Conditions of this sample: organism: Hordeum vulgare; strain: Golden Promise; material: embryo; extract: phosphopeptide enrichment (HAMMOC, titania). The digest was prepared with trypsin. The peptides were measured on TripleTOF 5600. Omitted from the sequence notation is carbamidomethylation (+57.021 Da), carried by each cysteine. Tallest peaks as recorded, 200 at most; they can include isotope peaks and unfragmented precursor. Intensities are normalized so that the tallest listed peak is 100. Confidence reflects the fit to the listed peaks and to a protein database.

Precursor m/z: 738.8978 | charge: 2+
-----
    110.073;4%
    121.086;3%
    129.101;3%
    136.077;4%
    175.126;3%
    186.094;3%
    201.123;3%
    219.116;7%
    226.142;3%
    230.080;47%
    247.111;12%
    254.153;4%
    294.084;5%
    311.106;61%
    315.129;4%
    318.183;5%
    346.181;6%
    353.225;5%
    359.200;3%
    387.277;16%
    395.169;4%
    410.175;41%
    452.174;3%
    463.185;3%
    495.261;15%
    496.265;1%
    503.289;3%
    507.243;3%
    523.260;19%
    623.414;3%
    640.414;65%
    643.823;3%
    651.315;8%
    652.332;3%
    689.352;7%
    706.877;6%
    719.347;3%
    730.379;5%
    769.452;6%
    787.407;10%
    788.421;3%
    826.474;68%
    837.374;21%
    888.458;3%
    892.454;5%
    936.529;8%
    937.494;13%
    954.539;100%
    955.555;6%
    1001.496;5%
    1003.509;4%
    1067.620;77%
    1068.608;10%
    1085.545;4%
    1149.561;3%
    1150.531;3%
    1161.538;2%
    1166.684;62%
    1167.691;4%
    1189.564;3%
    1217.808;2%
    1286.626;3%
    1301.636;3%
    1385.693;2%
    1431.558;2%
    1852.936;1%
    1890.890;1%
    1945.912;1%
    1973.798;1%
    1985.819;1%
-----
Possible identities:
1) YM[+15.9949]VIQGEPGVVIR	99%
Elemental formula: C66H109N17O19S; Calculated mass: 1475.7806 Da; Matched intensity: 74%; Cleavages seen: 7 of 12; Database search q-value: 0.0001; Residues the ladder does not order: Y1-M2, P8-V10, V11-R13
Matched peaks: 954.539 y9, 1067.620 y10, 826.474 y8, 640.414 y6, 1166.684 y11, 311.106 b2, 410.175 b3, 837.374 b7, 523.260 b4, 387.277 y3, 495.261 a4, 937.494 y9-NH3, 247.111 internal-M[+15.9949]V, 651.315 b5, 936.529 y9-H2O, 219.116 internal-M[+15.9949]V-CO, 769.452 y7, 730.379 precursor-NH3 2+, 136.077 Imm-Y, 1167.691 y11 M+1, 315.129 internal-QGE, 496.265 a4 M+1